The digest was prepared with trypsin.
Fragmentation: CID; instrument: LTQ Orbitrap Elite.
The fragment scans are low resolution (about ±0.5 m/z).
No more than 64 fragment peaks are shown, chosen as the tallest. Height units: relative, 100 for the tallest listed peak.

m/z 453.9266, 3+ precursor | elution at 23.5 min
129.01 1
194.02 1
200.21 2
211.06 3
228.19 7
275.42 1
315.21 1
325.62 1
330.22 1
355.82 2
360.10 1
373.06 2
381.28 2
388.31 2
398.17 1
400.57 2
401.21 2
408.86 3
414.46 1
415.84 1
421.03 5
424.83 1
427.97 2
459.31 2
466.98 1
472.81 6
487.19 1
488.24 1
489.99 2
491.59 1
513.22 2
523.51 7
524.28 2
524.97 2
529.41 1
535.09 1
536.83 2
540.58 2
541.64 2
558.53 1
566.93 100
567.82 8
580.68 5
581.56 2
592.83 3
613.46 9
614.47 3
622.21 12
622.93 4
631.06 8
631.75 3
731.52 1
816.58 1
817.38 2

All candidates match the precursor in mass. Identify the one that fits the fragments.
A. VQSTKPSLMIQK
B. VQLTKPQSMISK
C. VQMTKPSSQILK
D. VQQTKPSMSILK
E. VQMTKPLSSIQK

A (VQSTKPSLMIQK).

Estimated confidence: firm
Ion assignments:
211.06	b2-NH3
228.19	b2
388.31	y3
408.86	y7 2+
472.81	y8 2+
523.51	y9 2+
566.93	y10 2+
613.46	a6
622.21	y11-H2O 2+ or y11-NH3 2+
631.06	y11 2+